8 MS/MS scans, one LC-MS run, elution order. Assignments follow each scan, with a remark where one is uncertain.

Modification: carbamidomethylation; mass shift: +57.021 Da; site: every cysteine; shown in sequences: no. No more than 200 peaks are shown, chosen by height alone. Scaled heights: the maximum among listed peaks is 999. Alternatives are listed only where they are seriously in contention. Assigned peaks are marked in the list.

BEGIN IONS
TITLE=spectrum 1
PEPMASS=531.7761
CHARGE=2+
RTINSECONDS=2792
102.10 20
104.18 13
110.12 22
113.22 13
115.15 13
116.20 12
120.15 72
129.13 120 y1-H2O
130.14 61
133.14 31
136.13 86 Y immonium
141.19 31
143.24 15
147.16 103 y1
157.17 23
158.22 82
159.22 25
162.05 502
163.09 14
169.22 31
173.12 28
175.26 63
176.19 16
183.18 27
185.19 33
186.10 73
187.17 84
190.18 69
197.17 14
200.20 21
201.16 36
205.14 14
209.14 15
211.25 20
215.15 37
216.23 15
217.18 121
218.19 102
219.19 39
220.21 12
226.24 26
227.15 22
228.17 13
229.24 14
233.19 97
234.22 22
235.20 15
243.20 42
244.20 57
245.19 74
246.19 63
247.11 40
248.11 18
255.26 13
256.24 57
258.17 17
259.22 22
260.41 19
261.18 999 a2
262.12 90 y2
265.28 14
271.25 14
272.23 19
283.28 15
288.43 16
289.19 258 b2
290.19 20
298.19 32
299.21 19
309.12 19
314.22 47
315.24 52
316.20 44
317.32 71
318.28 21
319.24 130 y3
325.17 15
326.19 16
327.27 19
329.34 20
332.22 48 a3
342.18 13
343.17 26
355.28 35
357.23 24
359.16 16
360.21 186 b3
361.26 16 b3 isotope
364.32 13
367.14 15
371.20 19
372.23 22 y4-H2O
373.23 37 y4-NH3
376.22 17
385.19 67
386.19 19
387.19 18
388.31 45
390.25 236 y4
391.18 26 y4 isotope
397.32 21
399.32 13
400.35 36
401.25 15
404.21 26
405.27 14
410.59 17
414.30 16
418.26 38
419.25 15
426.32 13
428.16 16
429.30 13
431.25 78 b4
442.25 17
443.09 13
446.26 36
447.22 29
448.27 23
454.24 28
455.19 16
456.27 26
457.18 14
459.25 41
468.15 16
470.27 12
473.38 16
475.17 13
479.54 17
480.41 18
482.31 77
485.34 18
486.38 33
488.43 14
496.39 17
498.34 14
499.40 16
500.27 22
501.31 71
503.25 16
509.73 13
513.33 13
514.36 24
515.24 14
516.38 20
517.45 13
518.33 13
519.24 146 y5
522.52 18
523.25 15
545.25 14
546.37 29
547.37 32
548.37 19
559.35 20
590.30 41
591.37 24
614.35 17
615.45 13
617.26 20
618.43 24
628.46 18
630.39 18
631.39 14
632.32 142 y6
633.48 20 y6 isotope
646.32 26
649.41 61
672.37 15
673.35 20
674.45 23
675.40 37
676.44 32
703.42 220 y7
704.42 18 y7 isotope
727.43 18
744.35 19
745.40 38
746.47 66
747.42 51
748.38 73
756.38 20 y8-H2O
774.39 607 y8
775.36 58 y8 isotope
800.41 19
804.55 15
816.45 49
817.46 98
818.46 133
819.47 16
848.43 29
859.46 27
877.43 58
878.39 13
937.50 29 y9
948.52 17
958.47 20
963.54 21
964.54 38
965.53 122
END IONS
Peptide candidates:
1. (+26.02)-VYAAIEAGDK - 0.85
Precursor neutral mass: 1061.538 Da

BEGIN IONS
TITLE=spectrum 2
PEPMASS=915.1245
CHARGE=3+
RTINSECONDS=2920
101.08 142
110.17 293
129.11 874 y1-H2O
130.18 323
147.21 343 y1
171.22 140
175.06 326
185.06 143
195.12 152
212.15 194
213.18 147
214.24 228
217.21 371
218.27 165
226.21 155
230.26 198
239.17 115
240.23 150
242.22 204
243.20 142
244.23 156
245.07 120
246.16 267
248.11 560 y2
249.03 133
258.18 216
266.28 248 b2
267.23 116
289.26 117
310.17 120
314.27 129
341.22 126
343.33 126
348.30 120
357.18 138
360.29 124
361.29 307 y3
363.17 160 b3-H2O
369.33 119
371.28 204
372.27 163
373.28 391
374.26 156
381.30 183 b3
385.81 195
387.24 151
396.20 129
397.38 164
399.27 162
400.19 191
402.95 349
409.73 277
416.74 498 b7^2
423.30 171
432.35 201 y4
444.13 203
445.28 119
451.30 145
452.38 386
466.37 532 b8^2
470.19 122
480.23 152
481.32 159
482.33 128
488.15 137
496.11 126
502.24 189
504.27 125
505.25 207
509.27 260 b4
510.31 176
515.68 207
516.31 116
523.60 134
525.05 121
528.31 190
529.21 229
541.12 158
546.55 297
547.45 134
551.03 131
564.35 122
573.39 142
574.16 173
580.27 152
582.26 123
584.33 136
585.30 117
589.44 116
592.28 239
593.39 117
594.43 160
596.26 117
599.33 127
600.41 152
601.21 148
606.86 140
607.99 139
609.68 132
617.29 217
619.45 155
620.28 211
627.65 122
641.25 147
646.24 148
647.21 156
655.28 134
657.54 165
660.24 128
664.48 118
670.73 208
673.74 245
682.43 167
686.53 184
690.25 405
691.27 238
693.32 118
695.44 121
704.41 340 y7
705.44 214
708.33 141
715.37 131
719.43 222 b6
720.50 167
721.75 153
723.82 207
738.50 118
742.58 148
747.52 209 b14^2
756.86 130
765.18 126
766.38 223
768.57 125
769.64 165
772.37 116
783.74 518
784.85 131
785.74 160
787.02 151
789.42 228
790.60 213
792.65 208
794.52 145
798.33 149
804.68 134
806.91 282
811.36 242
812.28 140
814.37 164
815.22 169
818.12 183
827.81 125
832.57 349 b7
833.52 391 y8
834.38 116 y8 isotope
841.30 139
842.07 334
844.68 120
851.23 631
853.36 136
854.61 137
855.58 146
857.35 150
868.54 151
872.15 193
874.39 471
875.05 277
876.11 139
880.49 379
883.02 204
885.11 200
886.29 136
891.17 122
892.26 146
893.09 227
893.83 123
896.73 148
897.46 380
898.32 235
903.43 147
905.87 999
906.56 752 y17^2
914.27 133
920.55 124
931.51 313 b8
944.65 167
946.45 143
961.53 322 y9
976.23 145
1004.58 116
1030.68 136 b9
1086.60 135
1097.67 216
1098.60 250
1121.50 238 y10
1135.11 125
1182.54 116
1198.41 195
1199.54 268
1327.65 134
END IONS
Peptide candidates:
1. HKDKPIIVVDGSGM(+15.99)QCQESANALTK at M+1 - 0.99
Precursor neutral mass: 2742.352 Da (M+1 peak)

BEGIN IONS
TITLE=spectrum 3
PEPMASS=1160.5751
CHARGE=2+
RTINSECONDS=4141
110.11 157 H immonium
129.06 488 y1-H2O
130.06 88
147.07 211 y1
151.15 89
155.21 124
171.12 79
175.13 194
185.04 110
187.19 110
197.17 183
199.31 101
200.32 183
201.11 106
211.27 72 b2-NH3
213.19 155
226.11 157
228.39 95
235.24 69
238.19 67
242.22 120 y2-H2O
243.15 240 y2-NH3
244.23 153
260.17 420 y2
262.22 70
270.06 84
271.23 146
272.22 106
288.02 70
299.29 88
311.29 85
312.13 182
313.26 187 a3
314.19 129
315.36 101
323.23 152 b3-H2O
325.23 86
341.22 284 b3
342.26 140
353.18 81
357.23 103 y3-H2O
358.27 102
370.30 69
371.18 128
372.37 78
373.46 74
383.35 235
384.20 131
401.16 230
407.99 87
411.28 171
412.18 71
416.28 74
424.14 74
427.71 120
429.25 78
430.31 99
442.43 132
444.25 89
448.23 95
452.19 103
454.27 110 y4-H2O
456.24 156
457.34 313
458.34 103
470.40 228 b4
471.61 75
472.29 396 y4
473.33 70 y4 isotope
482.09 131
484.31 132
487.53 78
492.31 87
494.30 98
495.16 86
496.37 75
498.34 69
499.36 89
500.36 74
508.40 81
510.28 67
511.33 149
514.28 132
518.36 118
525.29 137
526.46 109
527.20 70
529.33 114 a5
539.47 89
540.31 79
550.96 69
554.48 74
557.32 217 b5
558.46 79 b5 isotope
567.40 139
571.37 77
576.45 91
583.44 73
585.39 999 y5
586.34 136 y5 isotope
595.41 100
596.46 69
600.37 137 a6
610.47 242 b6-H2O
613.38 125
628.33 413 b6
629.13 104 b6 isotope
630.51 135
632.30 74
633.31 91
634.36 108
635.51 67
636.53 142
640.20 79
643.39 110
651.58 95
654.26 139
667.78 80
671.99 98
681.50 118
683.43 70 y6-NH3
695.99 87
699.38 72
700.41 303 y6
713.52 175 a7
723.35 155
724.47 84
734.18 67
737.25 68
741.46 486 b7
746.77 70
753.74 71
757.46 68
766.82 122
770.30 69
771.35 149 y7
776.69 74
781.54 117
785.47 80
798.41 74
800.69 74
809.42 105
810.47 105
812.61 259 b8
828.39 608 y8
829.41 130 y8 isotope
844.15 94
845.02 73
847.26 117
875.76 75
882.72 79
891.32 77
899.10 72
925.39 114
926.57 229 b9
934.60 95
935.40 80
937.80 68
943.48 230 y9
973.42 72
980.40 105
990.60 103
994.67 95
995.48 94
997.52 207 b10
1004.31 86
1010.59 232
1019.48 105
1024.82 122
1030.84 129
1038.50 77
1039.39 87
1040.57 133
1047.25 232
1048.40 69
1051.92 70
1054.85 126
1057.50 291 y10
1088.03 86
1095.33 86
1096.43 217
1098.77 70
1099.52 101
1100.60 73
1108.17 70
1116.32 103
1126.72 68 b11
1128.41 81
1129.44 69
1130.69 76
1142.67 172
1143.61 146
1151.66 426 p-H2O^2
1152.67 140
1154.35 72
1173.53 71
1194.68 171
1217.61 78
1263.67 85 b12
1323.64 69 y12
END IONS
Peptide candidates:
1. KVLESAIANAEHNDGADID(-18.01)DLK - 0.50
2. KVLESAIANAEHNDGADIDD(-18.01)LK - 0.40
The fragments leave the site open.
Precursor neutral mass: 2319.136 Da

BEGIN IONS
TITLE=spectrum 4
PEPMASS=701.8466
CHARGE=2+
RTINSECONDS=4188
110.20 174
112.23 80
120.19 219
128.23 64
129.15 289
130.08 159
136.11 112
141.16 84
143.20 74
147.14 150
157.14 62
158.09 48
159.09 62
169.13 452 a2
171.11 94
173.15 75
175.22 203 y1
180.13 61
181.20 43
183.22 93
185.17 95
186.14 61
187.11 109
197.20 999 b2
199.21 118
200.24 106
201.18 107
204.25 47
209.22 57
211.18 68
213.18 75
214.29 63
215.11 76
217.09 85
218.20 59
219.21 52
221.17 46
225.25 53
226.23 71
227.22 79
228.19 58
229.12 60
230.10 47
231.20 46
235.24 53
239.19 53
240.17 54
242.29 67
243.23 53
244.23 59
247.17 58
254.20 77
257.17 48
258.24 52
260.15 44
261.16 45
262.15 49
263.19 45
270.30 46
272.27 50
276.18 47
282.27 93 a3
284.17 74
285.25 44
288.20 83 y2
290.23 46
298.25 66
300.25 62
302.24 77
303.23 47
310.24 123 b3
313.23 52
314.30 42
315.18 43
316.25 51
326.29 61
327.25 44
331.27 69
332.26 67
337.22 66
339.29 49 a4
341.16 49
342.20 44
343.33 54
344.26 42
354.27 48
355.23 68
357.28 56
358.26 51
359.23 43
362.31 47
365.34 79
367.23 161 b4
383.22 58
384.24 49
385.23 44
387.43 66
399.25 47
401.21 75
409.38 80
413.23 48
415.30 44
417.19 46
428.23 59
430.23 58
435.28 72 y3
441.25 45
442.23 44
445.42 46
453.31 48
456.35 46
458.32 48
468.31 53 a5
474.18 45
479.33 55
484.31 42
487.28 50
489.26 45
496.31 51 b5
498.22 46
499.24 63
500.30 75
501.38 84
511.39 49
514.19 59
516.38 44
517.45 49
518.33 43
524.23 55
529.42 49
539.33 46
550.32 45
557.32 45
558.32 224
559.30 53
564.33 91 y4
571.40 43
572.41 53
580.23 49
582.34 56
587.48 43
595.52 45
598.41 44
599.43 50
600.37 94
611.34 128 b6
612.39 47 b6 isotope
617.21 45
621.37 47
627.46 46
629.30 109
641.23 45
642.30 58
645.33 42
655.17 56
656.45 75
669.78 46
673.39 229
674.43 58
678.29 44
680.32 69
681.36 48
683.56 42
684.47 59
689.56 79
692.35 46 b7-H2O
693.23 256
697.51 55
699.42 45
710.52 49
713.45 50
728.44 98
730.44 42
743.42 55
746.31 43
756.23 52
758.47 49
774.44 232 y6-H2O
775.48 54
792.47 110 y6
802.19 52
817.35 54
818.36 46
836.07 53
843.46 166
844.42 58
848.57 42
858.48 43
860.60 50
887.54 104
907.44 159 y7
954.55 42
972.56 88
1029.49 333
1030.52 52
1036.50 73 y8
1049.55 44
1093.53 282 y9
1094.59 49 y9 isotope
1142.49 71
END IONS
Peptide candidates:
1. (+26.02)-LGIGEDVEEM(+15.99)LR - 0.85
Precursor neutral mass: 1401.679 Da

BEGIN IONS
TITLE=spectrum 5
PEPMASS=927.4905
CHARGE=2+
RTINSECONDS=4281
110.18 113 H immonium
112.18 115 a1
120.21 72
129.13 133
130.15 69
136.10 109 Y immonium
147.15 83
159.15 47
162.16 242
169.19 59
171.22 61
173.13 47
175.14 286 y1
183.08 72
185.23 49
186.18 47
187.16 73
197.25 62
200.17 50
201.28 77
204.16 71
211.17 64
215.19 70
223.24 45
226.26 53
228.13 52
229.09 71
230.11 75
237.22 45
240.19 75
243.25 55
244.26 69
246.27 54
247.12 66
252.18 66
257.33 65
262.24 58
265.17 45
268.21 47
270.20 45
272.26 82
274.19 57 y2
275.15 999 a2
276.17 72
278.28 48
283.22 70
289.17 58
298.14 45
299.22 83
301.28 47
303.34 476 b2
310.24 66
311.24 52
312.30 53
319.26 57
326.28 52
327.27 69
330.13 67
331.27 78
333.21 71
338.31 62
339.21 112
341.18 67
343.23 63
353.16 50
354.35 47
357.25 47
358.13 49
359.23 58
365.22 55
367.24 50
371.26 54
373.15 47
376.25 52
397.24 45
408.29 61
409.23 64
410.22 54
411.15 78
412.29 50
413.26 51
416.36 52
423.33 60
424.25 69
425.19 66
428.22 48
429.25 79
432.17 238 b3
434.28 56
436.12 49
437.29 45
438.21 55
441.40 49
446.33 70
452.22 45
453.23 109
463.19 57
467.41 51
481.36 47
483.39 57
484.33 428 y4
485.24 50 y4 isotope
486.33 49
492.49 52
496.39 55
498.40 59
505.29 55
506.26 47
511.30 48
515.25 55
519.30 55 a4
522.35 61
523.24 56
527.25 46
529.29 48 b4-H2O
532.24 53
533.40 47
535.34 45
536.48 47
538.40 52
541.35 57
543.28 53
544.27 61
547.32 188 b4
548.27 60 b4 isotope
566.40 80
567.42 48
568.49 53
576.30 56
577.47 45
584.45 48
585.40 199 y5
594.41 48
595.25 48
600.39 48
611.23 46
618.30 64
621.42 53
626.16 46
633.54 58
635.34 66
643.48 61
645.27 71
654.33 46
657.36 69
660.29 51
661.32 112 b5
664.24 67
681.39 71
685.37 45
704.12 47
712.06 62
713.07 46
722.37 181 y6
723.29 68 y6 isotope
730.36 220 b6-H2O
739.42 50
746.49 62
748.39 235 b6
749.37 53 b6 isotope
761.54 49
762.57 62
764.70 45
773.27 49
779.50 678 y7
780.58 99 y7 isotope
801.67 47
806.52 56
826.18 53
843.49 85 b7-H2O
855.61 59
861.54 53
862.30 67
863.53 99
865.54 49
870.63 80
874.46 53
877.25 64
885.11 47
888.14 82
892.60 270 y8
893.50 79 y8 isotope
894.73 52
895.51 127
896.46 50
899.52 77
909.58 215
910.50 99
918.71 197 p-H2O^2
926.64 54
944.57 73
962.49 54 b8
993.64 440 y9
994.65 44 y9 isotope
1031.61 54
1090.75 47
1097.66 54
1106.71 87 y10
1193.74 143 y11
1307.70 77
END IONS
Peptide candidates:
1. (+26.02)-IYEDNSLTIGHTPLVR - 0.85
Precursor neutral mass: 1852.966 Da

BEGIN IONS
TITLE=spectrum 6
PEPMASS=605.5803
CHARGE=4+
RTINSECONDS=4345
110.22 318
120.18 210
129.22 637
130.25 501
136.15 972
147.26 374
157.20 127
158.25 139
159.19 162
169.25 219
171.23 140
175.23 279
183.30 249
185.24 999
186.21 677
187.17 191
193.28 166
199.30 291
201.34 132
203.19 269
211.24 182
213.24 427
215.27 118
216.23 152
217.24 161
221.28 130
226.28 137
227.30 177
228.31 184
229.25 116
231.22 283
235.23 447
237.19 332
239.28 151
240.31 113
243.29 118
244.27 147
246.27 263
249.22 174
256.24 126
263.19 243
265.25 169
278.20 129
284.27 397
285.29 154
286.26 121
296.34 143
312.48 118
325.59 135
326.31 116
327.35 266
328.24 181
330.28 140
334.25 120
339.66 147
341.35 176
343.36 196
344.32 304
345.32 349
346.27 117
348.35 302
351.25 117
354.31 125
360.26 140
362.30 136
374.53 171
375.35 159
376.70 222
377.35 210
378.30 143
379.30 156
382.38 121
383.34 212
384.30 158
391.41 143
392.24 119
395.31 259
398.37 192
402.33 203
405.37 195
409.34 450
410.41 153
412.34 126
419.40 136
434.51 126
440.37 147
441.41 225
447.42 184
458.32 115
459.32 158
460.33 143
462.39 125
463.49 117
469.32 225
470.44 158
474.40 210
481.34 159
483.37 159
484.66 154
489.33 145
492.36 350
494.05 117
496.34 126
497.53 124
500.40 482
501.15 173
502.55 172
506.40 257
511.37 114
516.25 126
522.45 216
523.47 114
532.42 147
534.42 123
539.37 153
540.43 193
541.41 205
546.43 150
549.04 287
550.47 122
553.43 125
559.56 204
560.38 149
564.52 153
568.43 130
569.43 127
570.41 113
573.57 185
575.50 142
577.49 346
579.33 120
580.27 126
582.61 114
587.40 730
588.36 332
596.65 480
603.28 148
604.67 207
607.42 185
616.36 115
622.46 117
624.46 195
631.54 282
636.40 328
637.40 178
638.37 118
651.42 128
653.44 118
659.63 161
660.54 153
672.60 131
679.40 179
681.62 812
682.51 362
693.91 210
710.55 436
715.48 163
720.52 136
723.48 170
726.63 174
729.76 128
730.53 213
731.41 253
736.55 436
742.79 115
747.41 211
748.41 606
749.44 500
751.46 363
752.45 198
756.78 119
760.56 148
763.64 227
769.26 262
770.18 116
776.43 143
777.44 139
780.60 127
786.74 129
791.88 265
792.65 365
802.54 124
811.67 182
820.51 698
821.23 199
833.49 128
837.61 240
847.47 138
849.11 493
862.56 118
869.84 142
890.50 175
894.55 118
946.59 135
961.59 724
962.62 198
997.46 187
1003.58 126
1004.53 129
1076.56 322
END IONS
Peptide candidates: unidentified
Precursor neutral mass: 2418.292 Da

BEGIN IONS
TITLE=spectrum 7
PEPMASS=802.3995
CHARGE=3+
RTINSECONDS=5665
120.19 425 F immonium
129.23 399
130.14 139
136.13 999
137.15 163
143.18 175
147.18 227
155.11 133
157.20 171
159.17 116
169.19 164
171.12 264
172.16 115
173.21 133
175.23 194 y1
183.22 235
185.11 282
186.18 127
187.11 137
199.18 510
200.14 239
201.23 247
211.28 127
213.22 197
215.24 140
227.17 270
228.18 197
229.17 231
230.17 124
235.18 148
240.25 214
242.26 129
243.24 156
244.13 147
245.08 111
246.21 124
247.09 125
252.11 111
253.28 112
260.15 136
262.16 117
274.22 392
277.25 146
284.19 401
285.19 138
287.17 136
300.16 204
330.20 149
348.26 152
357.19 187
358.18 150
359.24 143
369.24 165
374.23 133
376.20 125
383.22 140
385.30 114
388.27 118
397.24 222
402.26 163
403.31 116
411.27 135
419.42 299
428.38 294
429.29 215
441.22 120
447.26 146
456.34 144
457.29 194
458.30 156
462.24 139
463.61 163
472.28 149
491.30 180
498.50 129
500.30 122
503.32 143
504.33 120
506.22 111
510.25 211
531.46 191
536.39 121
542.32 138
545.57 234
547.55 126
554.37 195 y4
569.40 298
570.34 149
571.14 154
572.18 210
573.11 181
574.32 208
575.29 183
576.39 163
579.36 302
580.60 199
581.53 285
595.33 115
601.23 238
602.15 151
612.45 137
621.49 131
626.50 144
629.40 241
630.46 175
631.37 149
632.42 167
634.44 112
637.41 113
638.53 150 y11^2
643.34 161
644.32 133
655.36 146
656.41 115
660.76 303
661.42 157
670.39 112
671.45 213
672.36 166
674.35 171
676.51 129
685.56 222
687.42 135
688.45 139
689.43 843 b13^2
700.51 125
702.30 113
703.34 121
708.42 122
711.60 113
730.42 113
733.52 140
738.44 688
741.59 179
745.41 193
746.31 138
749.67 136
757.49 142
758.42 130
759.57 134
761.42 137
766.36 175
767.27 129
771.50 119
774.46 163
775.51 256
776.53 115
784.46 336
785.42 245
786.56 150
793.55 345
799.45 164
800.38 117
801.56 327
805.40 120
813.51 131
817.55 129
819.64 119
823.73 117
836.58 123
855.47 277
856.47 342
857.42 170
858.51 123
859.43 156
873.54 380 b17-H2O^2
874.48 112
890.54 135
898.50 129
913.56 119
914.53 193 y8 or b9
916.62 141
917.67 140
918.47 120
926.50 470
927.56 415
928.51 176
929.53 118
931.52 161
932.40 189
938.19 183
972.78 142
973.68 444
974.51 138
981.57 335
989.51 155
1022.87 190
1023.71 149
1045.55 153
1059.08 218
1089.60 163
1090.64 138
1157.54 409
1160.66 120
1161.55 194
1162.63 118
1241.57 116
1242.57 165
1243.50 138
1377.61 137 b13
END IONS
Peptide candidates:
1. AEAEKANEAKSTFLAAMSHEIR at M+1 - 0.35
2. AEAEKAN(+0.98)EAKSTFLAAMSHEIR - 0.10
A deamidated peptide is hard to tell from a heavier isotope of the unmodified one.
Precursor neutral mass: 2404.177 Da (M+1 peak)

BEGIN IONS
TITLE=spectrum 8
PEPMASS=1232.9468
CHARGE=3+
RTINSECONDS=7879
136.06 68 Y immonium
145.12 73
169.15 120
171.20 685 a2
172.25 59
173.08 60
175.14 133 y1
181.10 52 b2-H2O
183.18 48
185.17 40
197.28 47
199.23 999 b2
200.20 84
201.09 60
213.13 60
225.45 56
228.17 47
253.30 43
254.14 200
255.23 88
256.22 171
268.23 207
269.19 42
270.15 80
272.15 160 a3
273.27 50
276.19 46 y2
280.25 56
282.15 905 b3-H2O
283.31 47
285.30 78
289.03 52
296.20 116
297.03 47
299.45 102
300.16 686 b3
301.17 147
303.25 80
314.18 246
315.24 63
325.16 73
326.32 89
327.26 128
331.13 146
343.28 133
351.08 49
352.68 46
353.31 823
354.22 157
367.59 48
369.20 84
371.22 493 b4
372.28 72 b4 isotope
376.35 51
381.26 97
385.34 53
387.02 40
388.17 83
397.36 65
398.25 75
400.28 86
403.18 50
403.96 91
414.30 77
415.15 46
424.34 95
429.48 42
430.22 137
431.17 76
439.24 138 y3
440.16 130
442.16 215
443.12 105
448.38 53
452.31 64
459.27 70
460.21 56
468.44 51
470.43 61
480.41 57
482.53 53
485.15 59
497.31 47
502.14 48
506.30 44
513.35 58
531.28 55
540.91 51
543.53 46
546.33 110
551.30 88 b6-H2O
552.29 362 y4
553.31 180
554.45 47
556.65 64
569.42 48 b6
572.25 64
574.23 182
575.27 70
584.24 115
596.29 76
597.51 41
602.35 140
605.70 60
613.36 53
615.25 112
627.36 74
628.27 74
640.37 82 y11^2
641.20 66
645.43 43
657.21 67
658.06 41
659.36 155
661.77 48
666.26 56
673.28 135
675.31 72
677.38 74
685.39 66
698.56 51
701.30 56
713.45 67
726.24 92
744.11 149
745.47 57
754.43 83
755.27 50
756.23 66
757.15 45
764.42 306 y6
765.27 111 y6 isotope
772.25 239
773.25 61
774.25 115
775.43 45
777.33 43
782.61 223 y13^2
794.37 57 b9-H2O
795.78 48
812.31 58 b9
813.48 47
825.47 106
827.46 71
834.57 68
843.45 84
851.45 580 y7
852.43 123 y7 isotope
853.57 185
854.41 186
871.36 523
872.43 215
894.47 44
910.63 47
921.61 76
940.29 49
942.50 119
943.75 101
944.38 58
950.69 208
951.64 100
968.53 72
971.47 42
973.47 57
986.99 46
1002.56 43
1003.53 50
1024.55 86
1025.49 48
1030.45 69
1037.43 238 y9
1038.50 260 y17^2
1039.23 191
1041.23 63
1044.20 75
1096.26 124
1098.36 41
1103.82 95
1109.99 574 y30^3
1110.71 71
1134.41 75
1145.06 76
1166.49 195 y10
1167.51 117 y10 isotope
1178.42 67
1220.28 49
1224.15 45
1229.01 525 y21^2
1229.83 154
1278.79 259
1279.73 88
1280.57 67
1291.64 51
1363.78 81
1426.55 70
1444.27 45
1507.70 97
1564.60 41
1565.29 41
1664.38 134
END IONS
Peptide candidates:
1. VVTAPTN(+0.98)GACGIVPAVLAYYDHFIESVSPDIYTR - 0.55
Precursor neutral mass: 3695.819 Da

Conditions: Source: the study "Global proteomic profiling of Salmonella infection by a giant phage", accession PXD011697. Sample origin: Salmonella phage SPN3US. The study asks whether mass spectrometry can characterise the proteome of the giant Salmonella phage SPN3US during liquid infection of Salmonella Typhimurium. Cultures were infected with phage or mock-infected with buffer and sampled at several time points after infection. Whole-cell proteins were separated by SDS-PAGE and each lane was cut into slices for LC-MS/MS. Cells pelleted, boiled in SDS buffer, separated on 12% SDS-PAGE, each lane cut into six slices, reduced (TCEP), alkylated (iodoacetamide), trypsin digested in gel; HPLC-ESI-MS/MS on Orbitrap Fusion Lumos. Sample details: material: cells; medium: M9CA medium with glucose. Digestion of the proteins employed trypsin. Instrument for these spectra: Orbitrap Fusion Lumos. Fragment tolerance: 0.5 m/z.